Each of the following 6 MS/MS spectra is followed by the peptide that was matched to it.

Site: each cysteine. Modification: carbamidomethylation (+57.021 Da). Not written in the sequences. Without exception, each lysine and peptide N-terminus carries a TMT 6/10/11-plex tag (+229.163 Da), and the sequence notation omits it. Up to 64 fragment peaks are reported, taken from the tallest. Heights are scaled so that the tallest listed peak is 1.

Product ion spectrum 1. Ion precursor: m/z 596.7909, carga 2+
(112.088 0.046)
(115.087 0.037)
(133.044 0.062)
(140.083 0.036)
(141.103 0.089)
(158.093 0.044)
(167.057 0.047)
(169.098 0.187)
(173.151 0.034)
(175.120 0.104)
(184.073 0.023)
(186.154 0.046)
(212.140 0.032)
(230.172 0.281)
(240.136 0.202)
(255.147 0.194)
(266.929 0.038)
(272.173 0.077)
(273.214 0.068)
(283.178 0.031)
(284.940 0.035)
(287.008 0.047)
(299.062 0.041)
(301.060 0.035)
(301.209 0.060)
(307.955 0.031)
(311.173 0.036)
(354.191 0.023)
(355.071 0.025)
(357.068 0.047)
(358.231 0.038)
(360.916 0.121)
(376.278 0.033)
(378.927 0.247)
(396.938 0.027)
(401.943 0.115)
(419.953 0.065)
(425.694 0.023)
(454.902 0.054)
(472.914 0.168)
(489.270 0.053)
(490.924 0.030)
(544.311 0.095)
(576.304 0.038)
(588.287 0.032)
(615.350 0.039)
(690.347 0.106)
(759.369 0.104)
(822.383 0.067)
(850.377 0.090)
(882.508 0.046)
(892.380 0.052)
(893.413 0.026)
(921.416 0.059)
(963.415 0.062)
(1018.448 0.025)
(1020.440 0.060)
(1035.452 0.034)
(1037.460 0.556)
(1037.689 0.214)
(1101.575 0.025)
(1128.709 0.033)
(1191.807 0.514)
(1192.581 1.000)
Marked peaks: y1+ +R = 175.120; y2+ +P = 272.173; y8+ = 892.380; b1+ +A = 301.209; b2+ +G = 358.231; b3+ +M = 489.270; b4+ +S = 576.304; b5+ +N = 690.347; b6+ +C = 850.377; b7+ +A = 921.416; y1-NH3+ = 158.093; y2-NH3+ = 255.147; a1+ = 273.214; a6+ = 822.383; precursor-NH3++ = 588.287; precursor+ = 1192.581; immonium R-NH3 = 112.088; immonium C(cam) = 133.044; cleaved tag = 230.172
Top hit: AGMSNCAPR
Estimated confidence: 0.99
PTMs: only the fixed ones
Elemental formula: C44[13C]4H82N15[15N]O15S2
Monoisotopic mass: 1191.5692 Da
Share of listed intensity explained: 39%
Residues the ladder does not order: none

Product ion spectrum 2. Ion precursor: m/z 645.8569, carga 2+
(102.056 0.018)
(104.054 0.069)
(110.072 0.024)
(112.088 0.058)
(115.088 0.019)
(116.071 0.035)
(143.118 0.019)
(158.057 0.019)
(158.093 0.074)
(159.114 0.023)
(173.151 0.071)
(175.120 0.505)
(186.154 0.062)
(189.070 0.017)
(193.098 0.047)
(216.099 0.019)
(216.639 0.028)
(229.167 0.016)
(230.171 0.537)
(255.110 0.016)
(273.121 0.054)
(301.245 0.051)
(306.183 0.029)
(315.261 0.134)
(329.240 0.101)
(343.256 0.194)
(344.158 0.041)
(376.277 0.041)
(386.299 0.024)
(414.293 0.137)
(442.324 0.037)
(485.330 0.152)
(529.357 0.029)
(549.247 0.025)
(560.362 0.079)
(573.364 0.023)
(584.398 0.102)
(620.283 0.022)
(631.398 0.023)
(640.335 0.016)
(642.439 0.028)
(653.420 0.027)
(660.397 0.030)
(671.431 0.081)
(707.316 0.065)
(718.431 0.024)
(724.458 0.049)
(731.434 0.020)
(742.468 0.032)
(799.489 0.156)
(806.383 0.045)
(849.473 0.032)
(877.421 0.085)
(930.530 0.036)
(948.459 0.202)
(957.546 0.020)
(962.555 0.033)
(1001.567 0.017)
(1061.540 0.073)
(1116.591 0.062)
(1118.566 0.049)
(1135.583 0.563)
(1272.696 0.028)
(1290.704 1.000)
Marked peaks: y1+ +R = 175.120; y5+ = 549.247; y6+ +A = 620.283; y7+ +S = 707.316; y8+ +V = 806.383; y9+ +A = 877.421; y10+ +A = 948.459; b1+ +L = 343.256; b2+ +A = 414.293; b3+ +A = 485.330; b4+ +V = 584.398; b5+ +S = 671.431; b6+ +A = 742.468; b7+ +G = 799.489; b8+ +M = 930.530; b9+ +A = 1001.567; b10+ +D = 1116.591; y1-NH3+ = 158.093; y2-NH3+ = 273.121; y3-NH3+ = 344.158; b5-H2O+ = 653.420; b6-H2O+ = 724.458; a1+ = 315.261; a2+ = 386.299; precursor+ = 1290.704; GM internal = 189.070; SAG internal = 216.099; immonium M = 104.054; immonium R-NH3 = 112.088; cleaved tag = 230.171
Top hit: LAAVSAGMADR
Estimated confidence: 0.99
PTMs: only the fixed ones
Elemental formula: C51[13C]4H96N15[15N]O17S
Monoisotopic mass: 1289.6965 Da
Share of listed intensity explained: 70%
Residues the ladder does not order: none

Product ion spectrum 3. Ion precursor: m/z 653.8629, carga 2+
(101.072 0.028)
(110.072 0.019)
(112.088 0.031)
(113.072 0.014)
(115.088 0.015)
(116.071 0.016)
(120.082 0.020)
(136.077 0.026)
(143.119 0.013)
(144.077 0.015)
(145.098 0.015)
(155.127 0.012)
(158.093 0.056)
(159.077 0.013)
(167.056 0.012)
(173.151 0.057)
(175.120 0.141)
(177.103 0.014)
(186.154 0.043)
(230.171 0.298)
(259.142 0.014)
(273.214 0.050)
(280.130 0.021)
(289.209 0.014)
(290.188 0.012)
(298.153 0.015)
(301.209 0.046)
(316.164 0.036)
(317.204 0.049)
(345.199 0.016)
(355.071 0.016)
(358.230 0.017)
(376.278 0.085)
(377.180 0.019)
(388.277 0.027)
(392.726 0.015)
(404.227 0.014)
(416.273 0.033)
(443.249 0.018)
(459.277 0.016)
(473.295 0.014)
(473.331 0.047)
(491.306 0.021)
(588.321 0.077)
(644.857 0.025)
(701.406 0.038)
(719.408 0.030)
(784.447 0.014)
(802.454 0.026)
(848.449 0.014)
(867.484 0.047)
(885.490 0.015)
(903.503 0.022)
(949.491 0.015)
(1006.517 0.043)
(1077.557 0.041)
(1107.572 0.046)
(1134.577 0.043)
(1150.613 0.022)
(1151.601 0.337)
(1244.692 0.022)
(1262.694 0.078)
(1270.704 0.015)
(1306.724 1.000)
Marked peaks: y1+ +R = 175.120; y4+ +AGT = 404.227; y7+ +LTT = 719.408; y8+ +E = 848.449; y9+ +T = 949.491; y10+ +G = 1006.517; b1+ +A = 301.209; b2+ +G = 358.230; b3+ +T = 459.277; b4+ +E = 588.321; b5+ +L = 701.406; b6+ +T = 802.454; b7+ +T = 903.503; y1-NH3+ = 158.093; y2-NH3+ = 259.142; y3-NH3+ = 316.164; b6-H2O+ = 784.447; b7-H2O+ = 885.490; a1+ = 273.214; precursor-H2O++ = 644.857; precursor+ = 1306.724; immonium R-NH3 = 112.088; cleaved tag = 230.171
Top hit: AGTELTTAGTR
Estimated confidence: 0.99
PTMs: only the fixed ones
Elemental formula: C51[13C]4H96N15[15N]O20
Monoisotopic mass: 1305.7091 Da
Share of listed intensity explained: 59%
Residues the ladder does not order: A8-T10

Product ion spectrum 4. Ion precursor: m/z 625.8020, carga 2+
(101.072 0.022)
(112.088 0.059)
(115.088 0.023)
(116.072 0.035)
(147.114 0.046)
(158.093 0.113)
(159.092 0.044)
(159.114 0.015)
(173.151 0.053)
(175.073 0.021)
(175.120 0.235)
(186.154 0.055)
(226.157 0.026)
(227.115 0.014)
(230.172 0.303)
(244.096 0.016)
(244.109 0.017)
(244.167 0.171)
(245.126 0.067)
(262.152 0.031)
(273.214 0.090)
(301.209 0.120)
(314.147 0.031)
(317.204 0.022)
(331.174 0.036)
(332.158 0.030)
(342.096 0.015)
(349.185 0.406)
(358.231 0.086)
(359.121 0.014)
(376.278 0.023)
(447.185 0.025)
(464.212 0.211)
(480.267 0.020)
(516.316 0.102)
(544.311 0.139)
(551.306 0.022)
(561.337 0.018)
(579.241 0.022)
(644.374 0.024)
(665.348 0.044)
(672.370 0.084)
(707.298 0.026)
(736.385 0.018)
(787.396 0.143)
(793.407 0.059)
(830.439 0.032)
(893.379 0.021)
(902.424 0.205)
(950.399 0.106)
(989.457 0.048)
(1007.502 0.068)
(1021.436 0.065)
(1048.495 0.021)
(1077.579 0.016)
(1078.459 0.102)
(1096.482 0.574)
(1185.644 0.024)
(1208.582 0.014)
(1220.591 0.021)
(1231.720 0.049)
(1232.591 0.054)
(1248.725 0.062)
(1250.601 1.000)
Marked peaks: y1+ +R = 175.120; y2+ +S = 262.152; y3+ +S = 349.185; y4+ +D = 464.212; y5+ +D = 579.241; y6+ +Q = 707.298; y7+ +W = 893.379; y8+ +G = 950.399; b1+ +A = 301.209; b2+ +G = 358.231; b3+ +W = 544.311; b4+ +Q = 672.370; b5+ +D = 787.396; b6+ +D = 902.424; b7+ +S = 989.457; y1-NH3+ = 158.093; y2-NH3+ = 245.126; y3-H2O+ = 331.174; y3-NH3+ = 332.158; a1+ = 273.214; a3+ = 516.316; a4+ = 644.374; precursor+ = 1250.601; SS internal = 175.073; QD internal = 244.096; GW internal = 244.109; QDD internal = 359.121; immonium Q = 101.072; immonium R-NH3 = 112.088; immonium W = 159.092; cleaved tag = 230.172
Top hit: AGWQDDSSR
Estimated confidence: 0.99
PTMs: only the fixed ones
Elemental formula: C49[13C]4H80N15[15N]O19
Monoisotopic mass: 1249.5890 Da
Share of listed intensity explained: 68%
Residues the ladder does not order: none

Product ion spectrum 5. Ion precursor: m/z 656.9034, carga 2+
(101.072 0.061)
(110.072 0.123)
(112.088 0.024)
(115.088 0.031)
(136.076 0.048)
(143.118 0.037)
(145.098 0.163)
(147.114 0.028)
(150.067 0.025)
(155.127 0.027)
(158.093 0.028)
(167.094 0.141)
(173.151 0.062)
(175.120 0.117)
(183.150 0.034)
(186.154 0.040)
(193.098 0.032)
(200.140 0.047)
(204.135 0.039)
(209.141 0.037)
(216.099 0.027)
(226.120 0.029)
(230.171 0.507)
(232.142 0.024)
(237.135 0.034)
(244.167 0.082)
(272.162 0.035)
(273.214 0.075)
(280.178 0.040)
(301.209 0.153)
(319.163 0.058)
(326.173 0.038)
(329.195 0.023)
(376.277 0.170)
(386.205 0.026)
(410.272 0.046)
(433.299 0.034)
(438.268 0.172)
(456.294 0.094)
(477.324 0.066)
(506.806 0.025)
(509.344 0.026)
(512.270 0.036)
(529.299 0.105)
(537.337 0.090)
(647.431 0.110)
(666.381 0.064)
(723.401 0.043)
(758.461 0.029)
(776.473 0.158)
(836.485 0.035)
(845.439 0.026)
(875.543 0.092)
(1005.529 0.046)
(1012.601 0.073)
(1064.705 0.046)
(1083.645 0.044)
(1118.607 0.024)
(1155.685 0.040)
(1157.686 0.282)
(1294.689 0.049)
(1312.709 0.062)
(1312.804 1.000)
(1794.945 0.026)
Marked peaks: y1+ +K = 376.277; y2+ +T = 477.324; y4+ +GI = 647.431; y5+ +E = 776.473; y6+ +V = 875.543; y7+ +H = 1012.601; y7++ = 506.806; b1+ +A = 301.209; b2+ +H = 438.268; b3+ +V = 537.337; b4+ +E = 666.381; b5+ +G = 723.401; b6+ +I = 836.485; y5-H2O+ = 758.461; a1+ = 273.214; a2+ = 410.272; a3+ = 509.344; precursor+ = 1312.804; GIT internal = 272.162; immonium H = 110.072; cleaved tag = 230.171
Top hit: AHVEGITK
Estimated confidence: 0.99
PTMs: only the fixed ones
Elemental formula: C53[13C]8H103N13[15N]2O16
Monoisotopic mass: 1311.7916 Da
Share of listed intensity explained: 57%
Residues the ladder does not order: none

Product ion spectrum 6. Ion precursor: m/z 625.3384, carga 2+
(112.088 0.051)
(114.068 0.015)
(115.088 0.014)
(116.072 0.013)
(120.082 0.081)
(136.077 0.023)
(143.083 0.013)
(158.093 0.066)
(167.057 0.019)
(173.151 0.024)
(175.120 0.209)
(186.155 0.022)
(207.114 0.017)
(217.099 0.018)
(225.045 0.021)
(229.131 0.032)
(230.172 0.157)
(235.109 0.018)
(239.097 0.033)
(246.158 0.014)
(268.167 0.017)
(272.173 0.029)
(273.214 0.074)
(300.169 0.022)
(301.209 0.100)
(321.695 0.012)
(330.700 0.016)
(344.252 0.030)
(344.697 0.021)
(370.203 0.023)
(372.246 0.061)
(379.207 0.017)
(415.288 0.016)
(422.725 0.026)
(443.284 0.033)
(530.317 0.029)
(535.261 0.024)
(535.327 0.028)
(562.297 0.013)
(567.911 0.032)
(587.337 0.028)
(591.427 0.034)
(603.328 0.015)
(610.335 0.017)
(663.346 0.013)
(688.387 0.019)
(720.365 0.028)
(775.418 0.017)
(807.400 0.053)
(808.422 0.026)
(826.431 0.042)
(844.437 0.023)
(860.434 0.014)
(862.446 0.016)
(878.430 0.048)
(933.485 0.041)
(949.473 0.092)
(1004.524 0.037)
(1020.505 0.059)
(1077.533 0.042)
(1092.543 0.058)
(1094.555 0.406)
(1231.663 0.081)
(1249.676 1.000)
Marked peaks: y1+ +R = 175.120; y2+ +A = 246.158; y6+ = 562.297; y7+ +T = 663.346; y8+ +G = 720.365; y9+ +S = 807.400; y10+ +A = 878.430; y11+ +A = 949.473; b1+ +A = 301.209; b2+ +A = 372.246; b3+ +A = 443.284; b4+ +S = 530.317; b5+ +G = 587.337; b6+ +T = 688.387; b7+ +S = 775.418; b8+ +S = 862.446; b9+ +A = 933.485; b10+ +A = 1004.524; y1-NH3+ = 158.093; y2-NH3+ = 229.131; y3-NH3+ = 300.169; y10-H2O+ = 860.434; b8-H2O+ = 844.437; a1+ = 273.214; a2+ = 344.252; a3+ = 415.288; precursor+ = 1249.676; immonium R-NH3 = 112.088; cleaved tag = 230.172
Top hit: AAASGTSSAAAR
Estimated confidence: 0.99
PTMs: only the fixed ones
Elemental formula: C47[13C]4H89N16[15N]O19
Monoisotopic mass: 1248.6625 Da
Share of listed intensity explained: 63%
Residues the ladder does not order: none

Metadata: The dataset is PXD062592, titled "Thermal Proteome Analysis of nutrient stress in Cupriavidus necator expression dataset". Organism(s): Cupriavidus necator H16. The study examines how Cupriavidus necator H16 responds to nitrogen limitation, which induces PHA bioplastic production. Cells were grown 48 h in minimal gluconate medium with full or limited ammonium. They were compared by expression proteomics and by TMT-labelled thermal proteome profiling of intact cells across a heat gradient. The proteins underwent trypsin digestion. These spectra were measured on Q Exactive. Fragment m/z values are singly charged equivalents where a charge could be assigned, and as recorded otherwise.